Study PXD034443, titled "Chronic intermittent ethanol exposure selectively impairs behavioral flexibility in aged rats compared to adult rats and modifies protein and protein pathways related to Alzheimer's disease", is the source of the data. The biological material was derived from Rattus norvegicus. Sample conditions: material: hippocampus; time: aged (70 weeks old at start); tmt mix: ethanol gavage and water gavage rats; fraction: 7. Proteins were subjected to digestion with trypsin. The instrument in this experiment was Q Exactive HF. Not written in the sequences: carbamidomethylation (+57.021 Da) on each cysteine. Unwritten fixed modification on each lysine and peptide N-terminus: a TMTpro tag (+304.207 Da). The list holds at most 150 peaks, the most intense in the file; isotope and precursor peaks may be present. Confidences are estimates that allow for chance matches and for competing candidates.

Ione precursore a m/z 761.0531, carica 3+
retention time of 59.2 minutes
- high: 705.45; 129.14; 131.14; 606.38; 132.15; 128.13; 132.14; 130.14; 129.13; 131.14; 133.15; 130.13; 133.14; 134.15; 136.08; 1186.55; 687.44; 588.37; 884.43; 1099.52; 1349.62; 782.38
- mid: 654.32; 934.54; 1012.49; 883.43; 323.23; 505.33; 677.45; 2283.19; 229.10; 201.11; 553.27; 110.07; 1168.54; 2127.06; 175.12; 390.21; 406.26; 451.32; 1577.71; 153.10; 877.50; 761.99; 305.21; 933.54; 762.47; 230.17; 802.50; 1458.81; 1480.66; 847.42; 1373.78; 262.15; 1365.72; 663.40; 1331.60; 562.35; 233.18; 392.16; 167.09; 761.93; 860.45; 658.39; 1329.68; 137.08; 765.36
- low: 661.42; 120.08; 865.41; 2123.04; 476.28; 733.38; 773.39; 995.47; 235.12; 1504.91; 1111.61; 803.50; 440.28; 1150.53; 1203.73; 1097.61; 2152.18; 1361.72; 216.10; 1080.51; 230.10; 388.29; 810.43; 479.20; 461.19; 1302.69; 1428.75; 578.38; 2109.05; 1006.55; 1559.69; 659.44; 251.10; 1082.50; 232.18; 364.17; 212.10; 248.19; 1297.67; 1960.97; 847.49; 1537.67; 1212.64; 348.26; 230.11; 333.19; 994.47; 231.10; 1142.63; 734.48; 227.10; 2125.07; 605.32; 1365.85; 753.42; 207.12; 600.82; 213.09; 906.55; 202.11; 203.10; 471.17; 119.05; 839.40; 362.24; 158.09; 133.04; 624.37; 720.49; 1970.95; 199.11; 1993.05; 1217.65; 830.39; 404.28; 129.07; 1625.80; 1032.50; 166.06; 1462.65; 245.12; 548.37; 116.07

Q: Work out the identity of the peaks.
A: y(1) = 175.12, y(2) = 262.15, y(3) = 333.19, y(4) = 390.21, y(5) = 553.27, y(6) = 654.32, y(7) = 782.38, y(8) = 883.43, b(1) = 406.26, b(2) = 505.33, b(3) = 606.38, b(4) = 705.45, b(5) = 802.50, b(6) = 933.54, y(1)-NH3 = 158.09, y(2)-NH3 = 245.12, y(7)-NH3 = 765.36, y(8)-H2O = 865.41, y(9)-NH3 = 994.47, y(10)-H2O = 1080.51, y(12)-NH3 = 1331.60, y(14)-NH3 = 1559.69, b(3)-H2O = 588.37, b(4)-H2O = 687.44, a(3) = 578.38, a(4) = 677.45, int GA = 129.07, int PM-CO = 201.11, int QT-H2O = 212.10, int SQ = 216.10, int PM = 229.10, int QT = 230.11, int YS = 251.10, int PMY = 392.16, int PMYS = 479.20, imm. Y = 136.08, whole tag = 305.21, tag reporter = 128.13, tag reporter = 129.13, tag reporter = 129.14, tag reporter = 130.13, tag reporter = 130.14, tag reporter = 131.14, tag reporter = 131.14, tag reporter = 132.14, tag reporter = 132.15, tag reporter = 133.14, tag reporter = 133.15, tag reporter = 134.15, imm. Y M+1 = 137.08, int PM-CO M+1 = 202.11, int PM M+1 = 230.10, b(5) M+1 = 803.50

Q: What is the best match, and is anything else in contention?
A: TVTVPMYSSQTQTYGASR [99%]

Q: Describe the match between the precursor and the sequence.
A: The expected m/z is 761.0533, making the error -0.3 ppm.

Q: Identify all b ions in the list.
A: b1, b2, b3, b4, b5 and b6.

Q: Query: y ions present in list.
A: y1, y2, y3, y4, y5, y6, y7 and y8.

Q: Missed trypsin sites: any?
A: There are none.